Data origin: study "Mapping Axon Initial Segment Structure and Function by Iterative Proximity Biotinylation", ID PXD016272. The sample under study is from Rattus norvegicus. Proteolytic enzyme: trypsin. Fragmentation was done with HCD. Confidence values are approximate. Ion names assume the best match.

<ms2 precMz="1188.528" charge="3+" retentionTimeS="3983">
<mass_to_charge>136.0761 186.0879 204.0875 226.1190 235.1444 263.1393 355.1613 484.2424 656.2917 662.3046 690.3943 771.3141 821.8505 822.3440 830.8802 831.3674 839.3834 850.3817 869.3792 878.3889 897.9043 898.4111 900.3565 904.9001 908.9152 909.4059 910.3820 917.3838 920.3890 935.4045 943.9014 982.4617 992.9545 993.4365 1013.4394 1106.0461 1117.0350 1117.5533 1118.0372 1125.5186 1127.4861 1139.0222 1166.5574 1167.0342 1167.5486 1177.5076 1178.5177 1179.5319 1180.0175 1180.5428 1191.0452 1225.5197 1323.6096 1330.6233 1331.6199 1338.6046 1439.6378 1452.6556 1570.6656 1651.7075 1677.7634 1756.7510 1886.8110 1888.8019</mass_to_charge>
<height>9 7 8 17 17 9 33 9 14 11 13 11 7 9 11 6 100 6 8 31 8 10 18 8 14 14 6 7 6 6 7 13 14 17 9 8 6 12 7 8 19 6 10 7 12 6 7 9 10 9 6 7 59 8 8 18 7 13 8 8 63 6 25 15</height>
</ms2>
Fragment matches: y4 at 484.2424; y6 +GD at 656.2917; y7 +D at 771.3141; y8 +E at 900.3565; y9 +I at 1013.4394; y10 +N at 1127.4861; y12 +PV at 1323.6096; y12^2+ at 662.3046; y13 +E at 1452.6556; y15 +PQ at 1677.7634; y15^2+ at 839.3834; y16^2+ +M at 904.9001; b2 +YV at 263.1393; b11 at 1225.5197; b12 +I at 1338.6046; b13 +T at 1439.6378; b14 +M at 1570.6656; b16^2+ +QG at 878.3889; b17 +M at 1886.8110; b17^2+ at 943.9014; y15-NH3^2+ at 830.8802; b16-H2O^2+ at 869.3792; b17-NH3^2+ at 935.4045; a2 at 235.1444; int(QG) at 186.0879; int(PQ) at 226.1190; int(PQE) at 355.1613; Imm-Y at 136.0761
Best match: YVSSDGTEKEEITMQGMPQEPVNIEDGDSYSK (90%)
Calculated monoisotopic mass: 3562.5603 Da; Explained intensity: 63%; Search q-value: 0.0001; Neutral mass: 3562.562 Da; Order not shown by the fragments: Y1-V2, S3-E11, Q15-G16, P18-Q19, P21-V22, G27-D28, S29-K32